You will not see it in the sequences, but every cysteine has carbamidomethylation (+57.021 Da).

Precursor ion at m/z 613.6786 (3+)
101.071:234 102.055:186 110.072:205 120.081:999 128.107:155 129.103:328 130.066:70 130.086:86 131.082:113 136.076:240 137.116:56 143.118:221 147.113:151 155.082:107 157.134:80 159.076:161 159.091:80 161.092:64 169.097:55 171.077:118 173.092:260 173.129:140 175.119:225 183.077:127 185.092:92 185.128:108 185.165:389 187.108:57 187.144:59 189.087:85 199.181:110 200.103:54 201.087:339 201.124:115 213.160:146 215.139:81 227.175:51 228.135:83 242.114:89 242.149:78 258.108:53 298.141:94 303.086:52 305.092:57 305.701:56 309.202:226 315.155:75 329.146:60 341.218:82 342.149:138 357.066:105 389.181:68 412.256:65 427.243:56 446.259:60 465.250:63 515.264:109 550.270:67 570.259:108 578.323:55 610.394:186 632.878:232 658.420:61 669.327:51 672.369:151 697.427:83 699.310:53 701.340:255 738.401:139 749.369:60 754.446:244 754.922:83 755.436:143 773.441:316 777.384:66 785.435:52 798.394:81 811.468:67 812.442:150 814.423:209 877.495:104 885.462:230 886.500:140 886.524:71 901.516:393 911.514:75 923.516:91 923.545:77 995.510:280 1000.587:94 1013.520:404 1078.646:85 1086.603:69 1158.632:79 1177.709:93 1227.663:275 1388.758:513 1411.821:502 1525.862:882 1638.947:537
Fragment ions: nothing assigned
Matches: not identified
Observed mass: 1838.014 Da

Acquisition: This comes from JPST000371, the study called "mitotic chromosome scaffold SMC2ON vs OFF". Derived from Gallus gallus. Experimental condition: material: mitotic chromosome scaffold; silac mix: SMC2 on versus SMC2 off. Digestion protease: trypsin. The spectra were recorded on LTQ Orbitrap Velos.